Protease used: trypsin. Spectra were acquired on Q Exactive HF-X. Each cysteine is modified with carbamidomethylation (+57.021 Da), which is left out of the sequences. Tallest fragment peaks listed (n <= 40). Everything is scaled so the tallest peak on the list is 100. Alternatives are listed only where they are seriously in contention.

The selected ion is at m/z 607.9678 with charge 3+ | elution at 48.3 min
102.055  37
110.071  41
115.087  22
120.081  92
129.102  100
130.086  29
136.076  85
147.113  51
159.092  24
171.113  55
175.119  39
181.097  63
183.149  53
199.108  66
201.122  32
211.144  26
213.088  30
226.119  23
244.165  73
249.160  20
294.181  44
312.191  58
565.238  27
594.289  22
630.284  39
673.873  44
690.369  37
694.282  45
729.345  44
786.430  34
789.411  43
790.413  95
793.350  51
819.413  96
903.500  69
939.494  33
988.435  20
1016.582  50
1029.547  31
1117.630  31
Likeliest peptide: LRSWFEPLVEDM[Oxidation]QR
Estimated confidence: 90%
Modified residues: oxidation on M12
Chemical formula: C81H124N22O24S
Intensity explained: 29%
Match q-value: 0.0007
Fragment assignments:
175.119  y1
565.238  y4
694.282  y5
793.350  y6
690.369  b5
819.413  b6
1029.547  b8
630.284  y5-CH4SO
939.494  y8-CH4SO
102.055  imm E
120.081  imm F
159.092  imm W